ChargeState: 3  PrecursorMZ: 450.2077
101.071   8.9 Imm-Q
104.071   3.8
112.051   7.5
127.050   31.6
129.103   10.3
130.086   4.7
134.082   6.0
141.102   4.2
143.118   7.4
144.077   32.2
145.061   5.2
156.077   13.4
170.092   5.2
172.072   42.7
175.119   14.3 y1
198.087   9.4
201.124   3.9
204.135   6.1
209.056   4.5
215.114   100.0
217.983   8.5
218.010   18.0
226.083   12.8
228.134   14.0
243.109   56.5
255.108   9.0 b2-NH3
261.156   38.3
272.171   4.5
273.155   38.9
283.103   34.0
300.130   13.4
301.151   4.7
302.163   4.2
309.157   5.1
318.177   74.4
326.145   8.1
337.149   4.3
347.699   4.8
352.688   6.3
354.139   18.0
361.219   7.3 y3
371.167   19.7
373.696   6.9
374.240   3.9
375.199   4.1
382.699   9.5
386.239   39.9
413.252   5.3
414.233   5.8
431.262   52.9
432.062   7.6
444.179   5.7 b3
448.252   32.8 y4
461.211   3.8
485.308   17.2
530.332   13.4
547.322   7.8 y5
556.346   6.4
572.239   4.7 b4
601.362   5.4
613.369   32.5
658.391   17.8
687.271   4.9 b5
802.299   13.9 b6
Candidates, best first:
1. RDD(+57.02)QDDVSSVR: 0.25
2. RD(+57.02)DQDDVSSVR: 0.05
Observed mass: 1347.601 Da

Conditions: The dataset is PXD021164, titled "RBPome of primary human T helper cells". The sample was taken from Homo sapiens. The study maps RNA-binding proteins (the RBPome) of primary T helper cells by UV crosslinking followed by oligo-dT RNA interactome capture and orthogonal organic phase separation. This human RNA interactome capture subset compares UV-crosslinked with non-crosslinked CD4+ T cell blasts cultured under TH0 conditions from separate donors, plus one induced regulatory T cell sample. Experimental condition: material: CD4+ T helper cells (TH0 culture); treatment: UV crosslinking; extract: oligo-dT RNA interactome capture eluate, RNase treated. The protein sample was treated with trypsin for digestion. Setup: Q Exactive HF, HCD.